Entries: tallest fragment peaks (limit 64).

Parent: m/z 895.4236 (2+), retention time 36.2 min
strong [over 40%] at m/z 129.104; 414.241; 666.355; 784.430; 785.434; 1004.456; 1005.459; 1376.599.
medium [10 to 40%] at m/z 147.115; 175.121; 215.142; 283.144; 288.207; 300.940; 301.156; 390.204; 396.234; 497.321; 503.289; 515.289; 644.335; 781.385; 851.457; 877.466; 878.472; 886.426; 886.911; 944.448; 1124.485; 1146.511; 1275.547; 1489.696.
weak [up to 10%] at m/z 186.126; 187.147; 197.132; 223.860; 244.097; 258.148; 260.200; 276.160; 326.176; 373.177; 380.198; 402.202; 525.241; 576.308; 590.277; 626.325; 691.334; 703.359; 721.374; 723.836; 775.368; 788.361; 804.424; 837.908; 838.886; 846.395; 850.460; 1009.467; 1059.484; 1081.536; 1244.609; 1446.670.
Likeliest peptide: DGKITESDYN(deam)YINEK
How sure: high, 99%
PTMs: deamidation on N10
Calculated monoisotopic mass: 1788.8054 Da
Precursor error: +15.2 ppm
Matched intensity: 47%
Species: Carnobacterium maltaromaticum
Observed mass: 1788.833 Da
Order not shown by the fragments: G2-K3
Matched peaks:
mz,ion
147.115,y1
276.160,y2
390.204,y3
503.289,y4
666.355,y5
781.385,y6
944.448,y7
1059.484,y8
1146.511,y9
1275.547,y10
1376.599,y11
1489.696,y12
837.908,y14^2
301.156,b3
414.241,b4
515.289,b5
644.335,b6
846.395,b8
1009.467,b9
1124.485,b10
129.104,y1-H2O
258.148,y2-H2O
373.177,y3-NH3
283.144,b3-H2O
396.234,b4-H2O
626.325,b6-H2O
886.426,p-H2O^2
886.911,p-NH3^2

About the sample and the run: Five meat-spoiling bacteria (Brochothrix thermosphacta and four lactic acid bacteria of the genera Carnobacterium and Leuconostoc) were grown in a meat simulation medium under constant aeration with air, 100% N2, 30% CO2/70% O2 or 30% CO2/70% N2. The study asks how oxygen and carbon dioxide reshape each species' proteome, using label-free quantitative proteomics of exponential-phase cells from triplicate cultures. Protease for the digest: trypsin. MS2 spectra: HCD, acquired on Q Exactive HF-X.